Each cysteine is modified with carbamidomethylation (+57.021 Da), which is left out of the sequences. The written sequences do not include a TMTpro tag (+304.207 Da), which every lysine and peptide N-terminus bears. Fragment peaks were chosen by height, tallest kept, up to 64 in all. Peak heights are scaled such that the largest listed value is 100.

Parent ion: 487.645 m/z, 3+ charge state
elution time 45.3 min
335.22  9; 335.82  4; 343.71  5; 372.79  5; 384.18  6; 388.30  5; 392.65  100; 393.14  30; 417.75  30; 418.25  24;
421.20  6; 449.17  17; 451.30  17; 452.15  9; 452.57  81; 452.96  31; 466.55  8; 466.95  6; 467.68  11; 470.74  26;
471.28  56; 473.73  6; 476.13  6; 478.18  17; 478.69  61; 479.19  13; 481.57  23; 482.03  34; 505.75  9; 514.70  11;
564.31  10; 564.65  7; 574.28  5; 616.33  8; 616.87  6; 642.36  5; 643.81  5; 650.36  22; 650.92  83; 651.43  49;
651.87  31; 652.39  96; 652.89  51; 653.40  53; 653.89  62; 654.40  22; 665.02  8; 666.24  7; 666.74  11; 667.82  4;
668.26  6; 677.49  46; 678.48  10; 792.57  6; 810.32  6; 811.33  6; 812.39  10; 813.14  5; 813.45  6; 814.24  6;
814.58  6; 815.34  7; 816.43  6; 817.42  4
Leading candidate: RAHDILK 0.95
Modified residues: only the fixed ones
Formula: C53[13C]14H115N15[15N]4O16
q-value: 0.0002
Protein match: ABC transport protein BldKB (KY5_5222c, A0A291QEL2)
Location: 417-423
Protein's organism: Streptomyces formicae
Order not shown by the fragments: R1-H3
Identified fragments:
335.22  9 "b3++"; 335.82  4 "unassigned"; 343.71  5 "unassigned"; 372.79  5 "unassigned"; 384.18  6 "unassigned"; 388.30  5 "unassigned"; 392.65  100 "b4++"; 393.14  30 "unassigned"; 417.75  30 "unassigned"; 418.25  24 "unassigned";
421.20  6 "unassigned"; 449.17  17 "b5++"; 451.30  17 "y1"; 452.15  9 "unassigned"; 452.57  81 "unassigned"; 452.96  31 "unassigned"; 466.55  8 "unassigned"; 466.95  6 "unassigned"; 467.68  11 "unassigned"; 470.74  26 "unassigned";
471.28  56 "unassigned"; 473.73  6 "unassigned"; 476.13  6 "unassigned"; 478.18  17 "unassigned"; 478.69  61 "unassigned"; 479.19  13 "unassigned"; 481.57  23 "unassigned"; 482.03  34 "parent-H2O+++"; 505.75  9 "b6++"; 514.70  11 "unassigned";
564.31  10 "y2"; 564.65  7 "unassigned"; 574.28  5 "unassigned"; 616.33  8 "unassigned"; 616.87  6 "unassigned"; 642.36  5 "unassigned"; 643.81  5 "unassigned"; 650.36  22 "unassigned"; 650.92  83 "unassigned"; 651.43  49 "b3-H2O";
651.87  31 "unassigned"; 652.39  96 "unassigned"; 652.89  51 "unassigned"; 653.40  53 "unassigned"; 653.89  62 "unassigned"; 654.40  22 "unassigned"; 665.02  8 "unassigned"; 666.24  7 "unassigned"; 666.74  11 "unassigned"; 667.82  4 "unassigned";
668.26  6 "unassigned"; 677.49  46 "y3"; 678.48  10 "y3 isotope"; 792.57  6 "y4"; 810.32  6 "unassigned"; 811.33  6 "unassigned"; 812.39  10 "unassigned"; 813.14  5 "unassigned"; 813.45  6 "unassigned"; 814.24  6 "unassigned";
814.58  6 "unassigned"; 815.34  7 "unassigned"; 816.43  6 "unassigned"; 817.42  4 "unassigned"

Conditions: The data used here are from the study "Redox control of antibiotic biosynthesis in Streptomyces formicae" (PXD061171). The specimen is from Streptomyces formicae. Conditions of this sample: material: whole-cell biomass; medium: SFM agar; time: 5 days growth. The enzyme used for digestion was trypsin. The mass spectrometer used was Orbitrap Eclipse, with CID as the fragmentation method. The fragment scans are low resolution (about ±0.5 m/z).